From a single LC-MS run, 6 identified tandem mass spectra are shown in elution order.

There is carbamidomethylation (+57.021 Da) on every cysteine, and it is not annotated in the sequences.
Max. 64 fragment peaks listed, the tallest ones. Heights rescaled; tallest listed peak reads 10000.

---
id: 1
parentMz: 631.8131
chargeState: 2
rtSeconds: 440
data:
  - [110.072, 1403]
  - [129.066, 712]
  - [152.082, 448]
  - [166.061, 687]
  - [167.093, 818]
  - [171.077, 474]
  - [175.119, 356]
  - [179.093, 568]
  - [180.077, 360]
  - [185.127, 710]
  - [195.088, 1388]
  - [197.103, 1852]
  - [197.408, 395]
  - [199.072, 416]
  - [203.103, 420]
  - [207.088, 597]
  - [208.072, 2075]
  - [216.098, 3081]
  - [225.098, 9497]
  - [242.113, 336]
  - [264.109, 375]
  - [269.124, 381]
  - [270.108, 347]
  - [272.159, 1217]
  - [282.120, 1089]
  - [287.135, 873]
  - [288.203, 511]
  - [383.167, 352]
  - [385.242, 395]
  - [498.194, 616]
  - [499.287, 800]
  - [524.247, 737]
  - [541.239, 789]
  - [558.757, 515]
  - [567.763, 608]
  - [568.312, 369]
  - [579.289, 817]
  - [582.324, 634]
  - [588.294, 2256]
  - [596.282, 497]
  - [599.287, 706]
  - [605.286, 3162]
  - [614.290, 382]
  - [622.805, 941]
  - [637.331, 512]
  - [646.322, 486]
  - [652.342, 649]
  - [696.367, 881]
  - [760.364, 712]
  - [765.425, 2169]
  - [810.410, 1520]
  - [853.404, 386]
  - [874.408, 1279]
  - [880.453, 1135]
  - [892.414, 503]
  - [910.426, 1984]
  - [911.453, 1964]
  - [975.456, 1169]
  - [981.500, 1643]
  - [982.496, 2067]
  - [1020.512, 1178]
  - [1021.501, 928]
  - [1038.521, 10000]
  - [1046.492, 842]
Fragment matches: 652.342 [y5]; 765.425 [y6]; 880.453 [y7]; 981.500 [y8]; 1038.521 [y9]; 588.294 [y10(2+)]; 225.098 [b2]; 282.120 [b3]; 383.167 [b4]; 498.194 [b5]; 558.757 [b10(2+)]; 1020.512 [y9-H2O]; 1021.501 [y9-NH3]; 579.289 [y10-H2O(2+)]; 207.088 [b2-H2O]; 264.109 [b3-H2O]; 197.103 [a2]; 622.805 [parent-H2O(2+)]; 167.093 [int. HG-CO]; 195.088 [int. HG]; 110.072 [immonium H]
Best match: SHGTDLYRGEK (confidence 99%)
Modifications: none; Explained intensity: 52%; Protein: Corepressor interacting with RBPJ 1 (CIR1, Q86X95); Protein positions: 423-433; Taxon: Homo sapiens

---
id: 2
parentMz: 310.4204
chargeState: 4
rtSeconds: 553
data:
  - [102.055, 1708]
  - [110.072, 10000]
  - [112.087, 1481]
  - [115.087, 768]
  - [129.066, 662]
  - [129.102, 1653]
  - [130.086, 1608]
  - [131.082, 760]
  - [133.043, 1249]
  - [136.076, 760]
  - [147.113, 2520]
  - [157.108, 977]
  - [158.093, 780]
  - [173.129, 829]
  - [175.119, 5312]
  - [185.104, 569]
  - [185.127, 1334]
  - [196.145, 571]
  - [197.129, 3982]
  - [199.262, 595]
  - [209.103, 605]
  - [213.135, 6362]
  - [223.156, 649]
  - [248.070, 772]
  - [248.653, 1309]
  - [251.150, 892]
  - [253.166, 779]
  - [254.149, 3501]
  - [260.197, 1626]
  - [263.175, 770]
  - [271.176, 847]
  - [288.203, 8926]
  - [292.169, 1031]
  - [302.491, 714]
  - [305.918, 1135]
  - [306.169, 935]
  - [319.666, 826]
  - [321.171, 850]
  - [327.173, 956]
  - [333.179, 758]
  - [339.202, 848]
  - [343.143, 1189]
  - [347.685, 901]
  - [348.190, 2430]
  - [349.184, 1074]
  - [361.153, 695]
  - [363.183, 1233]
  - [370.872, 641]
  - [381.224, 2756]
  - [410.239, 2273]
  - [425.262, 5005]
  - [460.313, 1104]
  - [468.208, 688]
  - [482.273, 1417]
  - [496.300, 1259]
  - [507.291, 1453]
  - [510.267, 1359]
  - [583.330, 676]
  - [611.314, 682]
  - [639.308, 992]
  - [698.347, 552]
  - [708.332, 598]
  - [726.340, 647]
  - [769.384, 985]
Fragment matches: 175.119 [y1]; 288.203 [y2]; 425.262 [y3]; 213.135 [y3(2+)]; 496.300 [y4]; 248.653 [y4(2+)]; 583.330 [y5]; 292.169 [y5(2+)]; 333.179 [y8(3+)]; 370.872 [y9(3+)]; 157.108 [y1-H2O]; 158.093 [y1-NH3]; 271.176 [y2-NH3]; 347.685 [y6-H2O(2+)]; 381.224 [b3-NH3]; 510.267 [b4-NH3]; 639.308 [b5-NH3]; 319.666 [b5-H2O(2+)]; 726.340 [b6-NH3]; 363.183 [b6-H2O(2+)]; 305.918 [parent-H2O(4+)]; 209.103 [int. AH]; 223.156 [int. HL-CO]; 251.150 [int. HL]; 102.055 [immonium E]; 110.072 [immonium H]; 112.087 [immonium R-NH3]; 306.169 [parent-H2O(4+) iso1]
Best match: QLREESAHLR (confidence 99%)
Modifications: none; Explained intensity: 58%; Protein: Mitotic spindle assembly checkpoint protein MAD1 (MAD1L1, Q9Y6D9); Protein positions: 261-270; Taxon: Homo sapiens

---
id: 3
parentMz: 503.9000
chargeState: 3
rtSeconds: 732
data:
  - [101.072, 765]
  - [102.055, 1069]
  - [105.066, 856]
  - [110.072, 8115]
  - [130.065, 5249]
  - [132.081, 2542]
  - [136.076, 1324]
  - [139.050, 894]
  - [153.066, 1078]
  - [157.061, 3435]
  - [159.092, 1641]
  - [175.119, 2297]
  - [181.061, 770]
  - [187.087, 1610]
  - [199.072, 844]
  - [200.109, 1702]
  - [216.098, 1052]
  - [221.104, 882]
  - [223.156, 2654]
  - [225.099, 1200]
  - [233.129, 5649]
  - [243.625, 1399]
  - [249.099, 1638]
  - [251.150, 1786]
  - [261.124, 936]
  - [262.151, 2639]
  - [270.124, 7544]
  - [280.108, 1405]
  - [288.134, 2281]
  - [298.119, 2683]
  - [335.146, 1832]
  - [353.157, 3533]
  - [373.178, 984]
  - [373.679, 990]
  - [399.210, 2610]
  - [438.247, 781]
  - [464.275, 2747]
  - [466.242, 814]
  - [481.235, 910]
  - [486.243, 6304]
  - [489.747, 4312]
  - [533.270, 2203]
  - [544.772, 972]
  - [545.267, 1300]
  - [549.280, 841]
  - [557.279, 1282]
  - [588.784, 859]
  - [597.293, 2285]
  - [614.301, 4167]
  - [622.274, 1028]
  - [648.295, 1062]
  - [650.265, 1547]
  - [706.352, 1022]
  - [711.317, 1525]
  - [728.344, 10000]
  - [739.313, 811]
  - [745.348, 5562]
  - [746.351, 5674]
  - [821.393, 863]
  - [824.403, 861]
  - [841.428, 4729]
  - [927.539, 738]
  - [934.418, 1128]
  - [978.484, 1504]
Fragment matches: 175.119 [y1]; 262.151 [y2]; 399.210 [y3]; 200.109 [y3(2+)]; 486.243 [y4]; 243.625 [y4(2+)]; 557.279 [y5]; 614.301 [y6]; 728.344 [y7]; 841.428 [y8]; 978.484 [y9]; 489.747 [y9(2+)]; 597.293 [y11(2+)]; 711.317 [y7-NH3]; 824.403 [y8-NH3]; 481.235 [y9-NH3(2+)]; 544.772 [y10-H2O(2+)]; 545.267 [y10-NH3(2+)]; 588.784 [y11-NH3(2+)]; 298.119 [b2-H2O]; 650.265 [b5-H2O]; 934.418 [b8-H2O]; 102.055 [a1]; 288.134 [a2]; 216.098 [int. SQ]; 223.156 [int. HI-CO]; 225.099 [int. SH]; 251.150 [int. HI]; 335.146 [int. SQH-H2O]; 353.157 [int. SQH]; 466.242 [int. SQHI]; 101.072 [immonium Q]; 110.072 [immonium H]; 159.092 [immonium W]
Best match: EWSQHINGASHSR via the M+1 peak (confidence 85%) or anything else (confidence 15%)
Modifications: none; Explained intensity: 57%; Protein: Matrin-3 (MATR3, P43243); Protein positions: 305-317; Taxon: Homo sapiens

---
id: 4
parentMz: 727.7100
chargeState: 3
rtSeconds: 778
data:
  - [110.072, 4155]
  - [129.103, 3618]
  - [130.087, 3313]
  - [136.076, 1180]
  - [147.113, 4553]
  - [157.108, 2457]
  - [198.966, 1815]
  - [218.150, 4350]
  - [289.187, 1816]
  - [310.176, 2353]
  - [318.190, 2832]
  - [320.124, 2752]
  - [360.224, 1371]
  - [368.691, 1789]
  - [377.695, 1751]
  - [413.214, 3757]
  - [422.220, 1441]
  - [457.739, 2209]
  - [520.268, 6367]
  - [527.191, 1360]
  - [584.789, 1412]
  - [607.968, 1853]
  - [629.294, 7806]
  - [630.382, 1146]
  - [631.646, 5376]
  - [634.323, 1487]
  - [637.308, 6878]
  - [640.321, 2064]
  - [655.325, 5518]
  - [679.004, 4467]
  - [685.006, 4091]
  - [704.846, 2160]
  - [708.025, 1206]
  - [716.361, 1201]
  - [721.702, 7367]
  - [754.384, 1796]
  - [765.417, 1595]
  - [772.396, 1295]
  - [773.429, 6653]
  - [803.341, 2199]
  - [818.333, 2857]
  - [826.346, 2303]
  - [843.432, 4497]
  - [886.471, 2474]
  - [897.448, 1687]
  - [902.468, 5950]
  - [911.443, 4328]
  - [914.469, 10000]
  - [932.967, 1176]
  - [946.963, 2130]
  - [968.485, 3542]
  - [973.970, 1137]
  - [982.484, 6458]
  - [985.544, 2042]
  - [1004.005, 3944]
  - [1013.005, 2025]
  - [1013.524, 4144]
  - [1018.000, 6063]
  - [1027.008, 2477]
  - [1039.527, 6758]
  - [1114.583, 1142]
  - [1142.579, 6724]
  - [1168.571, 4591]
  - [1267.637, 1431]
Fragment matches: 147.113 [y1]; 218.150 [y2]; 289.187 [y3]; 360.224 [y4]; 773.429 [y7]; 902.468 [y8]; 1039.527 [y9]; 520.268 [y9(2+)]; 1168.571 [y10]; 584.789 [y10(2+)]; 1267.637 [y11]; 634.323 [y11(2+)]; 1013.005 [y20(2+)]; 772.396 [b8]; 843.432 [b9]; 422.220 [b9(2+)]; 914.469 [b10]; 457.739 [b10(2+)]; 1142.579 [b12]; 640.321 [b13(2+)]; 704.846 [b14(2+)]; 911.443 [b17(2+)]; 946.963 [b18(2+)]; 982.484 [b19(2+)]; 1018.000 [b20(2+)]; 129.103 [y1-H2O]; 130.087 [y1-NH3]; 1004.005 [y20-H2O(2+)]; 754.384 [b8-H2O]; 377.695 [b8-H2O(2+)]; 413.214 [b9-H2O(2+)]; 897.448 [b10-NH3]; 973.970 [b19-NH3(2+)]; 886.471 [a10]; 1114.583 [a12]; 721.702 [parent-H2O(3+)]; 110.072 [immonium H]
Best match: RPASVSSSAAVEHEQREAAAK (confidence 90%)
Modifications: none; Explained intensity: 63%; Protein: Interferon regulatory factor 2-binding protein 2 (IRF2BP2, Q7Z5L9); Protein positions: 237-257; Taxon: Homo sapiens

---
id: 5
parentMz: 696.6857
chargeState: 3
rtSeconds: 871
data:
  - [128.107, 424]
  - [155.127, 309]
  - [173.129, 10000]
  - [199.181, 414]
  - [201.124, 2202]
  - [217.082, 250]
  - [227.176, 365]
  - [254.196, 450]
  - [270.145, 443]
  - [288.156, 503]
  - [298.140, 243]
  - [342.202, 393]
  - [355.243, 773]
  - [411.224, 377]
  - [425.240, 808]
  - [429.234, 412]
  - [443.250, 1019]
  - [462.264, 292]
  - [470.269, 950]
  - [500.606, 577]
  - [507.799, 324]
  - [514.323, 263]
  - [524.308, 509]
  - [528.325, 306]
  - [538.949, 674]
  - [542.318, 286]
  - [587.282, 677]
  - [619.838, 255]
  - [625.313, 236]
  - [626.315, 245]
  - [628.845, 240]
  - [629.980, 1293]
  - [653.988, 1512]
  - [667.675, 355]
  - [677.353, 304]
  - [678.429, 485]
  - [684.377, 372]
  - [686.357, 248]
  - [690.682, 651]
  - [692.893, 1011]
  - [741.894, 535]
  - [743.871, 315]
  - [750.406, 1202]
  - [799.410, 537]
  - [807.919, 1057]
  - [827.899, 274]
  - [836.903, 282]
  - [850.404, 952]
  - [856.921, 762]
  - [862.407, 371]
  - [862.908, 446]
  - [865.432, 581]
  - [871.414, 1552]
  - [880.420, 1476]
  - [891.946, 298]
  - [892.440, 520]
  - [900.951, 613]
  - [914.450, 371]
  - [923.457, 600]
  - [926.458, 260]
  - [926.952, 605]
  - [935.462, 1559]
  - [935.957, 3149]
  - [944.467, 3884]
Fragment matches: 528.325 [y4]; 507.799 [y8(2+)]; 692.893 [y11(2+)]; 750.406 [y12(2+)]; 807.919 [y13(2+)]; 865.432 [y14(2+)]; 900.951 [y15(2+)]; 944.467 [y16(2+)]; 629.980 [y16(3+)]; 667.675 [y17(3+)]; 201.124 [b2]; 288.156 [b3]; 684.377 [y11-NH3(2+)]; 741.894 [y12-NH3(2+)]; 799.410 [y13-NH3(2+)]; 856.921 [y14-NH3(2+)]; 891.946 [y15-H2O(2+)]; 892.440 [y15-NH3(2+)]; 935.462 [y16-H2O(2+)]; 935.957 [y16-NH3(2+)]; 270.145 [b3-H2O]; 173.129 [a2]; 690.682 [parent-H2O(3+)]; 217.082 [int. ES]
Best match: SISADDDLQESSRRPQRK (confidence 90%)
Modifications: none; Explained intensity: 60%; Protein: Negative elongation factor E (NELFE, P18615); Protein positions: 113-130; Taxon: Homo sapiens

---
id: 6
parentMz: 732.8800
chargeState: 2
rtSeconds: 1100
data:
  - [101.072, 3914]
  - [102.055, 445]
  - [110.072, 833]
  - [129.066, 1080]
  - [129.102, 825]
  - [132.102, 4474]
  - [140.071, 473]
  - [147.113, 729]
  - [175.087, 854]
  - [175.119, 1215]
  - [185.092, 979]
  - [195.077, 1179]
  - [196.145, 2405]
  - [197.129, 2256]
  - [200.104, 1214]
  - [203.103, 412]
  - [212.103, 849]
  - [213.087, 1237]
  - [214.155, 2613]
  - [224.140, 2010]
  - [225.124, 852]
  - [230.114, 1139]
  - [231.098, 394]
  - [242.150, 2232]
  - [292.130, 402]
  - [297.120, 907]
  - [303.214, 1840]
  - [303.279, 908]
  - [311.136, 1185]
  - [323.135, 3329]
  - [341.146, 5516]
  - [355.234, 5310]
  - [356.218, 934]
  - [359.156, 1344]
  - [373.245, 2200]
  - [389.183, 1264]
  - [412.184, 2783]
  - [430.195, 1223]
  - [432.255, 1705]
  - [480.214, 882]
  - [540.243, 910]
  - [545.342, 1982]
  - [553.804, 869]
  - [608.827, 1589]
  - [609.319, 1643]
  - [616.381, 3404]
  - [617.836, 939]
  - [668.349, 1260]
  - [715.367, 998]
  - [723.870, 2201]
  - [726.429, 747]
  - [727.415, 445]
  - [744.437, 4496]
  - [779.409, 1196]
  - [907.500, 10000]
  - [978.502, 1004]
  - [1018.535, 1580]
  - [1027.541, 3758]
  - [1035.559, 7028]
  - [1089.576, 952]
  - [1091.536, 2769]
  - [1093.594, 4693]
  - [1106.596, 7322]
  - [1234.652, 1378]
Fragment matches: 147.113 [y1]; 303.214 [y2]; 432.255 [y3]; 545.342 [y4]; 616.381 [y5]; 744.437 [y6]; 907.500 [y7]; 1035.559 [y8]; 1106.596 [y9]; 553.804 [y9(2+)]; 1234.652 [y10]; 617.836 [y10(2+)]; 668.349 [y11(2+)]; 231.098 [b2]; 359.156 [b3]; 430.195 [b4]; 129.102 [y1-H2O]; 726.429 [y6-H2O]; 727.415 [y6-NH3]; 1018.535 [y8-NH3]; 1089.576 [y9-NH3]; 608.827 [y10-H2O(2+)]; 609.319 [y10-NH3(2+)]; 213.087 [b2-H2O]; 341.146 [b3-H2O]; 412.184 [b4-H2O]; 540.243 [b5-H2O]; 102.055 [a1]; 203.103 [a2]; 723.870 [parent-H2O(2+)]; 200.104 [int. QA]; 212.103 [int. TQ-H2O]; 230.114 [int. TQ]; 292.130 [int. QY]; 101.072 [immonium Q]
Best match: ETQAQYQALERK (confidence 99%)
Modifications: none; Explained intensity: 58%; Protein: Neurabin-2 (PPP1R9B, Q96SB3); Protein positions: 743-754; Taxon: Homo sapiens

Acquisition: The biological material was derived from Homo sapiens. The sample was digested using trypsin. MS/MS fragmentation: HCD.